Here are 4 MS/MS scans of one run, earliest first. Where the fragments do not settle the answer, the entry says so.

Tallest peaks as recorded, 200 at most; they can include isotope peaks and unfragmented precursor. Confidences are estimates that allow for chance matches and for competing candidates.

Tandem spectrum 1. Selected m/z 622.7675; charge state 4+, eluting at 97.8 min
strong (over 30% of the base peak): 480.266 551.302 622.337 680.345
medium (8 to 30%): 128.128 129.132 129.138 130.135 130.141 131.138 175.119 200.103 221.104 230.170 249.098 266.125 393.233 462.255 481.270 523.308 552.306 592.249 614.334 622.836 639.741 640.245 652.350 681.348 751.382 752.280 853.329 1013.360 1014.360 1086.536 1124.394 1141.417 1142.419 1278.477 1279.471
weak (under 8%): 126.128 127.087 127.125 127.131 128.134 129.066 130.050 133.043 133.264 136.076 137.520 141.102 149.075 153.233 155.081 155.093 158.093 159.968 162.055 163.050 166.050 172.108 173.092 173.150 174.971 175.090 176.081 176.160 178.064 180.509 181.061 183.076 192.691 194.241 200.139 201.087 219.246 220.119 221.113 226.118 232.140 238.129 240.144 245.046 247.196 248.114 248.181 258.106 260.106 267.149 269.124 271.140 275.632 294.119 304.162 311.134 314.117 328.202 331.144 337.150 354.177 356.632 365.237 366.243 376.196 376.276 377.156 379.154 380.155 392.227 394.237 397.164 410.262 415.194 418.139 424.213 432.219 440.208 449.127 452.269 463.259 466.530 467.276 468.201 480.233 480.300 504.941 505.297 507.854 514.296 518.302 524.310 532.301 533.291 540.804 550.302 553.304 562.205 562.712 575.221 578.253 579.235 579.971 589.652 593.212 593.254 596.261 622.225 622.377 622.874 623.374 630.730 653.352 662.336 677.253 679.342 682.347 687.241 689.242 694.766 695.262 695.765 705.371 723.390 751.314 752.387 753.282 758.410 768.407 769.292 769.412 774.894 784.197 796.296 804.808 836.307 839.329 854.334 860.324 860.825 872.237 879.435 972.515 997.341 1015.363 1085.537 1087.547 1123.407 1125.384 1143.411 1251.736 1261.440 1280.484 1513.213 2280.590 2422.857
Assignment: (tmt)-YSAEAQAMQHQC(cam)TC(cam)C(cam)QER isolated at M+1
Match confidence: confident, 99%
PTMs: a TMT 6/10/11-plex tag on the N-terminus, carbamidomethylation on C12, carbamidomethylation on C14 and carbamidomethylation on C15
Calculated monoisotopic mass: 2486.0398 Da
Measured neutral mass: 2487.041 Da (M+1 peak)
Order not fixed by the main ion series: M8-Q9
Ions assigned:
  126.128 tag reporter
  127.125 tag reporter
  127.131 tag reporter
  128.128 tag reporter
  128.134 tag reporter
  129.132 tag reporter
  129.138 tag reporter
  130.135 tag reporter
  130.141 tag reporter
  131.138 tag reporter
  133.043 Imm-C(cam)
  136.076 Imm-Y
  158.093 y1-NH3
  172.108 internal-AQ-CO
  173.092 internal-AE-CO
  175.119 y1
  183.076 internal-AE-H2O
  200.103 internal-AQ
  201.087 internal-AE
  230.170 whole tag
  238.129 internal-QH-CO
  258.106 internal-QE
  260.106 internal-MQ
  266.125 internal-QH
  271.140 internal-AQA
  304.162 y2
  331.144 internal-QAM
  365.237 a1
  366.243 a1 13C
  393.233 b1
  394.237 b1 13C
  397.164 internal-MQH
  415.194 y3-NH3
  418.139 internal-C(cam)QE
  432.219 y3
  449.127 internal-C(cam)C(cam)Q
  452.269 a2
  462.255 b2-H2O
  463.259 b2-H2O 13C
  468.201 internal-AMQH
  480.266 b2
  481.270 b2 13C
  523.308 a3
  524.310 a3 13C
  533.291 b3-H2O
  551.302 b3
  552.306 b3 13C
  553.304 b3 13C2
  562.205 y8-H2O²⁺
  562.712 y8-H2O²⁺ 13C
  575.221 y4-NH3
  592.249 y4
  593.254 y4 13C
  630.730 y9-H2O²⁺
  639.741 y9²⁺
  640.245 y9²⁺ 13C
  652.350 a4
  653.352 a4 13C
  662.336 b4-H2O
  680.345 b4
  681.348 b4 13C
  682.347 b4 13C2
  694.766 y10-H2O²⁺
  695.262 y10-NH3²⁺
  695.765 y10-NH3²⁺ 13C
  723.390 a5
  751.382 b5
  752.280 y5
  752.387 b5 13C
  753.282 y5 13C
  769.292 y11²⁺
  796.296 y12-NH3²⁺
  804.808 y12²⁺
  836.307 y6-NH3
  853.329 y6
  854.334 y6 13C
  860.324 y13-NH3²⁺
  860.825 y13-NH3²⁺ 13C
  879.435 b6
  1013.360 y7
  1014.360 y7 13C
  1015.363 y7 13C2
  1123.407 y8-H2O
  1124.394 y8-NH3
  1141.417 y8
  1142.419 y8 13C
  1261.440 y9-NH3
  1278.477 y9
  1279.471 y9 13C
  1280.484 y9 13C2

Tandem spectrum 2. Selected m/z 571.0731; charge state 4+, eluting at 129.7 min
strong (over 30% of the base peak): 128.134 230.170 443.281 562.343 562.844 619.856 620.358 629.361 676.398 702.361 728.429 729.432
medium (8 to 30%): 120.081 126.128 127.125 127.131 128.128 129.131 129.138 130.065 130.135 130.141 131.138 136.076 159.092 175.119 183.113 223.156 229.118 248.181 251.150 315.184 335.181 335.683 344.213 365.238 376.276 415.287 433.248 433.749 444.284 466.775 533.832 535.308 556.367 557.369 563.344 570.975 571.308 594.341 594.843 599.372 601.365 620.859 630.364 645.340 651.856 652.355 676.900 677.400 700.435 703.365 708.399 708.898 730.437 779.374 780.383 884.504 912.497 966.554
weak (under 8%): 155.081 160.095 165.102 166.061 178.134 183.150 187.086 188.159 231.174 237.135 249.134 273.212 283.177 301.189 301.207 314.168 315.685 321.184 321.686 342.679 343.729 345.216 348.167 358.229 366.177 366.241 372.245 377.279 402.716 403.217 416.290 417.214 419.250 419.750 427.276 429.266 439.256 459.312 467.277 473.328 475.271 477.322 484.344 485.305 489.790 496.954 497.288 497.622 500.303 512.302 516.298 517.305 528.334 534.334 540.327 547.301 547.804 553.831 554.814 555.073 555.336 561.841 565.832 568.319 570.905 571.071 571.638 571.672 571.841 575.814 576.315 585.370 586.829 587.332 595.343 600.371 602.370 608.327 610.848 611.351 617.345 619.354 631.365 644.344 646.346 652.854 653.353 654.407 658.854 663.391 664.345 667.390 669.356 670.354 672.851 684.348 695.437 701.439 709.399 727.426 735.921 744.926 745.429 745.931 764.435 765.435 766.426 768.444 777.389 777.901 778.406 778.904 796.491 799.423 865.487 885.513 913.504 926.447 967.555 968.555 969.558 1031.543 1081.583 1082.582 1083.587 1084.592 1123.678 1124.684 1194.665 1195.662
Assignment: (tmt)-NVWVHLDGP(ox)GVTRPMK(tmt) isolated at M+1
Match confidence: tentative, 55%
Other candidates: (tmt)-NVWVHLDGPGVTRPM(ox)K(tmt) isolated at M+1 (doubtful, 35%)
Same sequence; the site is what is uncertain.
Measured neutral mass: 2280.263 Da (M+1 peak)
Ions assigned (first sequence):
  126.128 tag reporter
  127.125 tag reporter
  127.131 tag reporter
  128.128 tag reporter
  128.134 tag reporter
  129.131 tag reporter
  129.138 tag reporter
  130.135 tag reporter
  130.141 tag reporter
  131.138 tag reporter
  159.092 Imm-W
  160.095 Imm-W 13C
  230.170 whole tag
  231.174 whole tag 13C
  344.213 b1
  345.216 b1 13C
  366.177 internal-HLD
  376.276 y1
  377.279 y1 13C
  415.287 a2
  416.290 a2 13C
  433.248 b5²⁺
  433.749 b5²⁺ 13C
  443.281 b2
  444.284 b2 13C
  489.790 b6²⁺
  500.303 y7-H2O²⁺
  547.301 b7²⁺
  547.804 b7²⁺ 13C
  565.832 y8²⁺
  575.814 b8²⁺
  576.315 b8²⁺ 13C
  594.341 y9²⁺
  594.843 y9²⁺ 13C
  595.343 y9²⁺ 13C2
  601.365 a3
  602.370 a3 13C
  611.351 b3-H2O
  629.361 b3
  630.364 b3 13C
  631.365 b3 13C2
  651.856 y10²⁺
  652.355 y10²⁺ 13C
  652.854 y10²⁺ 13C2
  653.353 y10²⁺ 13C3
  700.435 a4
  701.439 a4 13C
  708.399 y11²⁺
  708.898 y11²⁺ 13C
  709.399 y11²⁺ 13C2
  728.429 b4
  729.432 b4 13C
  730.437 b4 13C2
  865.487 b5

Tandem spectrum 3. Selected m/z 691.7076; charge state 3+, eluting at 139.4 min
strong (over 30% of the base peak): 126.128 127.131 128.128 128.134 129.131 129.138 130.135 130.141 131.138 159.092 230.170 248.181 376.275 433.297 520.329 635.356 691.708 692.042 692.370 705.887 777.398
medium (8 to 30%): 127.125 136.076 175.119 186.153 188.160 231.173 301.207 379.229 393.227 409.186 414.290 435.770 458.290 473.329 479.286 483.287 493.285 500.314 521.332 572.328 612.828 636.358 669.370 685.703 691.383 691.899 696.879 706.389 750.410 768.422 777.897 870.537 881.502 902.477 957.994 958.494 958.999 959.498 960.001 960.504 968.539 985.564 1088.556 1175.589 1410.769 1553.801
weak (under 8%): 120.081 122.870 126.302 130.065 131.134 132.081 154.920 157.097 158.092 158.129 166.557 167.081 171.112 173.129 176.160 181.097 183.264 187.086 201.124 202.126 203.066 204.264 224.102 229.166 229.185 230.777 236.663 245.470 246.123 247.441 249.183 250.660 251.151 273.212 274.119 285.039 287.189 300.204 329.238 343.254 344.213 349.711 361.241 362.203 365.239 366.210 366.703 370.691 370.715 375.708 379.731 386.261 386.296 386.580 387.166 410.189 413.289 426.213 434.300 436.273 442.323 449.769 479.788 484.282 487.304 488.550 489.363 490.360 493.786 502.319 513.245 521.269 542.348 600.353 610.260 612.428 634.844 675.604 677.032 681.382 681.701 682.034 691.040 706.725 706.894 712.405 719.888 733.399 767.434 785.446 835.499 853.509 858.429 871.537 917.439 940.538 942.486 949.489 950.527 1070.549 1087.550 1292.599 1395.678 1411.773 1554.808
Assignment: (tmt)-NRPTSISWD(-h2o)GLDSGK(tmt)
Match confidence: fairly confident, 85%
Other candidates: something else (doubtful, 15%)
PTMs: a TMT 6/10/11-plex tag on the N-terminus, dehydration on D9 and a TMT 6/10/11-plex tag on K15
Calculated monoisotopic mass: 2072.1056 Da
Mass error: -2.3 ppm
Measured neutral mass: 2072.101 Da
Order not fixed by the main ion series: P3-T4, D9-L11
Ions assigned:
  126.128 tag reporter
  127.125 tag reporter
  127.131 tag reporter
  128.128 tag reporter
  128.134 tag reporter
  129.131 tag reporter
  129.138 tag reporter
  130.135 tag reporter
  130.141 tag reporter
  131.134 tag reporter
  131.138 tag reporter
  159.092 Imm-W
  171.112 internal-GL
  173.129 internal-SI-CO
  201.124 internal-SI
  203.066 internal-DS
  230.170 whole tag
  231.173 whole tag 13C
  246.123 internal-SW-CO
  250.660 b2²⁺
  274.119 internal-SW
  344.213 b1
  349.711 b4²⁺
  366.210 y5-NH3²⁺
  376.275 y1
  393.227 b5²⁺
  433.297 y2
  434.300 y2 13C
  449.769 b6²⁺
  483.287 b2-NH3
  484.282 b7-H2O²⁺
  493.285 b7²⁺
  493.786 b7²⁺ 13C
  500.314 b2
  502.319 y3-H2O
  520.329 y3
  521.332 y3 13C
  635.356 y4
  636.358 y4 13C
  681.382 b4-NH3
  685.703 precursor-H2O³⁺
  691.708 precursor³⁺
  692.042 precursor³⁺ 13C
  719.888 b11²⁺
  767.434 b5-H2O
  768.422 b5-NH3
  777.398 b12²⁺
  777.897 b12²⁺ 13C
  785.446 b5
  881.502 b6-NH3
  902.477 y7
  968.539 b7-NH3
  985.564 b7
  1070.549 y8-H2O
  1088.556 y8
  1175.589 y9
  1553.801 b12
  1554.808 b12 13C

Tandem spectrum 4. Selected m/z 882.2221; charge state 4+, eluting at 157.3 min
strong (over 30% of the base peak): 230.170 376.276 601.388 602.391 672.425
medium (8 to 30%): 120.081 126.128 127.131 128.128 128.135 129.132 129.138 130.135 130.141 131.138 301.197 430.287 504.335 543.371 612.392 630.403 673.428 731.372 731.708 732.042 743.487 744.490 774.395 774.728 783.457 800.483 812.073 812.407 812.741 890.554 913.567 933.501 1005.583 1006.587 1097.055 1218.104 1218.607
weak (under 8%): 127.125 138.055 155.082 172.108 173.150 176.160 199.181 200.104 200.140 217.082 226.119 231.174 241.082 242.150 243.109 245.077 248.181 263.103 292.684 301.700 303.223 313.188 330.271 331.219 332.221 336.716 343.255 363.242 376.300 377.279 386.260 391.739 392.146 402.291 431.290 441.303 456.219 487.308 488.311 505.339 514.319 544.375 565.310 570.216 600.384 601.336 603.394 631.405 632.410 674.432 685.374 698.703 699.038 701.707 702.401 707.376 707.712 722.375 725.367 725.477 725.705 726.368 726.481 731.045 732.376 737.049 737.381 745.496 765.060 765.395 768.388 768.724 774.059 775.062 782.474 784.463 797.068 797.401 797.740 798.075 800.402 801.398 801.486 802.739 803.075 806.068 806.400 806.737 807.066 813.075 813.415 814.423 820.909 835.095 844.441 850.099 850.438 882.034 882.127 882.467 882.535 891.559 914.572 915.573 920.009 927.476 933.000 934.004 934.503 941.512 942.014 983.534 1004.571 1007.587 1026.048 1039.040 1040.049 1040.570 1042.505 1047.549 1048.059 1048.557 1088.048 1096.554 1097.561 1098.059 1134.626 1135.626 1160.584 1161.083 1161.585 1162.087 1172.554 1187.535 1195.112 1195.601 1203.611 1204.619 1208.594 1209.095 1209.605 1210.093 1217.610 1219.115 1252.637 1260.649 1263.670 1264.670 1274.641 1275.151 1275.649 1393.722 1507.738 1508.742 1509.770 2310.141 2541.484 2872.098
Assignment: (tmt)-TVLSLFDEEEDK(tmt)M(ox)EDQNIIQAPQK(tmt) isolated at M+2
Match confidence: fairly confident, 95%
PTMs: a TMT 6/10/11-plex tag on the N-terminus, a TMT 6/10/11-plex tag on K12, oxidation on M13 and a TMT 6/10/11-plex tag on K24
Calculated monoisotopic mass: 3522.8372 Da
Measured neutral mass: 3524.859 Da (M+2 peak)
Order not fixed by the main ion series: E10-D11, M13-I18
Ions assigned:
  120.081 Imm-F
  126.128 tag reporter
  127.125 tag reporter
  127.131 tag reporter
  128.128 tag reporter
  128.135 tag reporter
  129.132 tag reporter
  129.138 tag reporter
  130.135 tag reporter
  130.141 tag reporter
  131.138 tag reporter
  172.108 internal-QA-CO
  200.104 internal-QA
  217.082 internal-DE-CO
  226.119 internal-PQ
  230.170 whole tag
  231.174 whole tag 13C
  242.150 internal-IQ
  243.109 internal-QN
  245.077 internal-DE
  263.103 internal-FD
  292.684 y3-NH3²⁺
  301.197 y3²⁺
  301.700 y3²⁺ 13C
  303.223 a1
  313.188 internal-IQA
  331.219 b1
  332.221 b1 13C
  336.716 y4²⁺
  376.276 y1
  377.279 y1 13C
  392.146 internal-FDE
  402.291 a2
  430.287 b2
  431.290 b2 13C
  487.308 y2-NH3
  488.311 y2-NH3 13C
  504.335 y2
  505.339 y2 13C
  543.371 b3
  544.375 b3 13C
  601.388 y3
  602.391 y3 13C
  603.394 y3 13C2
  612.392 b4-H2O
  630.403 b4
  631.405 b4 13C
  632.410 b4 13C2
  672.425 y4
  673.428 y4 13C
  674.432 y4 13C2
  725.477 b5-H2O
  726.481 b5-H2O 13C
  743.487 b5
  744.490 b5 13C
  745.496 b5 13C2
  774.395 y22⁴⁺
  783.457 y5-NH3
  784.463 y5-NH3 13C
  800.483 y5
  801.486 y5 13C
  890.554 b6
  891.559 b6 13C
  913.567 y6
  914.572 y6 13C
  915.573 y6 13C2
  933.000 b12²⁺
  933.501 b12²⁺ 13C
  934.004 b12²⁺ 13C2
  934.503 b12²⁺ 13C3
  1005.583 b7
  1006.587 b7 13C
  1007.587 b7 13C2
  1134.626 b8
  1135.626 b8 13C
  1263.670 b9
  1264.670 b9 13C
  1507.738 b11
  1508.742 b11 13C

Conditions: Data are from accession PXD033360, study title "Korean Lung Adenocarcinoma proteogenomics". The sample originates from Homo sapiens. Proteogenomic study of lung adenocarcinoma in never-smokers lacking EGFR and ALK alterations, integrating genome, transcriptome and TMT-based proteome and phosphoproteome of tumors and adjacent normal tissue. Tumors were classified into proliferation, immune, angiogenesis and metabolism subgroups with distinct outcomes. Each run is one high-pH fraction of a TMT 10-plex set mixing several patients' samples. Recorded for this sample: material: lung tissue; clinical group: never-smoker lung adenocarcinoma without EGFR or ALK alteration; extract: tryptic peptides, high-pH reversed-phase fraction, global proteome; fraction: 18. Proteins were proteolysed with trypsin. The spectra come from Q Exactive, and fragmentation was by HCD.